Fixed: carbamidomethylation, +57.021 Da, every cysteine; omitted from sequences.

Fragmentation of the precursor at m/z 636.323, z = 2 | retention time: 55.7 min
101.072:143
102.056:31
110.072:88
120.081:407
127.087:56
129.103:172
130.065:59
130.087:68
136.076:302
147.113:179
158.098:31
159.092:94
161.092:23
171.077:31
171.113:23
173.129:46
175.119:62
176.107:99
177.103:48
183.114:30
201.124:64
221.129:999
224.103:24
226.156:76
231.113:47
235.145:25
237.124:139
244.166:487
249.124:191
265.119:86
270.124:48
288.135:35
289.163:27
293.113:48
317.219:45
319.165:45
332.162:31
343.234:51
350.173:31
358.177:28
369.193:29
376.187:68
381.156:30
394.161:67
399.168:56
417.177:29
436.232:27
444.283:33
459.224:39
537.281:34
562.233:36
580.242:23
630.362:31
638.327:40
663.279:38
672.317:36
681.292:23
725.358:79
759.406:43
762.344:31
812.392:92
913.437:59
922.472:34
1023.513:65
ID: TFTYEWTVPK
Conf.: 0.99
Molecular formula: C62H86N12O17
Share of listed intensity explained: 73%
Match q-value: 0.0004
Peptide ends: one end was not made by the enzyme
What each peak is: y1 at 147.113; y2 at 244.166; y3 at 343.234; y4 at 444.283; y5 at 630.362; y6 at 759.406; y7 at 922.472; y8 at 1023.513; b2 at 249.124; b3 at 350.173; y1-H2O at 129.103; y1-NH3 at 130.087; y2-H2O at 226.156; b2-H2O at 231.113; b3-H2O at 332.162; a2 at 221.129; internal-TV-CO at 173.129; internal-TV-H2O at 183.114; internal-TV at 201.124; internal-TY-CO at 237.124; internal-TY at 265.119; internal-WT-H2O at 270.124; internal-WT at 288.135; internal-YE at 293.113; internal-TYE at 394.161; internal-EWT-H2O at 399.168; internal-EWT at 417.177; internal-TYEW at 580.242; E immonium at 102.056; F immonium at 120.081; Y immonium at 136.076; W immonium at 159.092

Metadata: The sample originates from Equus caballus. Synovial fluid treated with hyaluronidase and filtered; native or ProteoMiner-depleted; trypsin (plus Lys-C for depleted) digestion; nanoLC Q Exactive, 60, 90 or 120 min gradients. Sample details: material: synovial fluid; extract: ProteoMiner depleted. The sample was digested using trypsin. For these measurements the instrument was Q Exactive.